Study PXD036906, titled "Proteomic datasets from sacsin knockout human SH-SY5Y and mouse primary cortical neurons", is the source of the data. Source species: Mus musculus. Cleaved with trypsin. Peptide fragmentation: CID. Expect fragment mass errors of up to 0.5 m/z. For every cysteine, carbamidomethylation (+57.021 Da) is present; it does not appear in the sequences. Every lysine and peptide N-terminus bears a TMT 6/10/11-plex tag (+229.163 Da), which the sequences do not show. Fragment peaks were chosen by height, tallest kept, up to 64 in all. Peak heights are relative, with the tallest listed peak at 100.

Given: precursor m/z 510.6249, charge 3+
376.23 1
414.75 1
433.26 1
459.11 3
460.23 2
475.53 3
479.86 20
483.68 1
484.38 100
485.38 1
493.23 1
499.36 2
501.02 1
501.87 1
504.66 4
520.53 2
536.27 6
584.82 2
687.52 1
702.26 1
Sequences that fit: {"RLLSEGADVNAR": 0.90}
Explained intensity: 8% | Bond coverage: 1 of 11 | Source protein: Mitochondrial disaggregase (Clpb, Q60649) | Protein positions: 152-163 | Measured neutral mass: 1528.853 Da | Order taken from the database: R1-D8, V9-R12
What each peak is: y(4) 459.11, precursor-H2O+++ 504.66, b(8)++ 536.27